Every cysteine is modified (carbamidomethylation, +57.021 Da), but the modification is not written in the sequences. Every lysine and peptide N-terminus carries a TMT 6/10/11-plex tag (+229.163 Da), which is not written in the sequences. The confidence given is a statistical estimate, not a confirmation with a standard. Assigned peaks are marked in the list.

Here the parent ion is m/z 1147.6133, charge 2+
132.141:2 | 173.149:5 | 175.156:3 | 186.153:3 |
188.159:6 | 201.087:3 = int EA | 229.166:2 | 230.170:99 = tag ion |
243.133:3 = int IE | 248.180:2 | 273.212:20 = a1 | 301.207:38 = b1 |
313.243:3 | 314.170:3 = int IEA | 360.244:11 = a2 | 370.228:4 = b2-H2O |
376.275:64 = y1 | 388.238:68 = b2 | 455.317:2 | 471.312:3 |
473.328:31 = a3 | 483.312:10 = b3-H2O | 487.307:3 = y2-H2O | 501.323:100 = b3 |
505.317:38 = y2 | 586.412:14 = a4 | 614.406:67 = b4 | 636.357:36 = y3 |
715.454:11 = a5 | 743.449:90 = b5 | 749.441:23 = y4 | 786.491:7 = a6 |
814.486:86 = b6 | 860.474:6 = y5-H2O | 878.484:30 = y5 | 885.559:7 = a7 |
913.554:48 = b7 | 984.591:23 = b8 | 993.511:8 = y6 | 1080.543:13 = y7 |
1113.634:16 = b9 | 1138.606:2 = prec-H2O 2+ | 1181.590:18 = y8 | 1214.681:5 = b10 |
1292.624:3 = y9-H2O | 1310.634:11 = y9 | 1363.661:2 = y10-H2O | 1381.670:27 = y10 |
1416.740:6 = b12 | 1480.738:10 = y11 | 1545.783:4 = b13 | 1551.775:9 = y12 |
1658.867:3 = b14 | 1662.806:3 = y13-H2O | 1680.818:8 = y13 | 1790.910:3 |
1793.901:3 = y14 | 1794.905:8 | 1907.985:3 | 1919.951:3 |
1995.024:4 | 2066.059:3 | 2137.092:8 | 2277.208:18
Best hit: ASLIEAVAETSDELMEK
Certainty: very high, 99%
Monoisotopic mass: 2293.2129 Da
Cleavages seen: 16 of 16
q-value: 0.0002
Neutral mass: 2293.212 Da

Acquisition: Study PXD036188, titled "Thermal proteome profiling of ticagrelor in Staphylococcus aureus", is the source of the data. The sample was taken from Staphylococcus aureus. Recorded for this sample: tmt mix: ticagrelor doses and temperatures (2D thermal proteome profiling). The peptides result from digestion with trypsin. Data acquired on Q Exactive.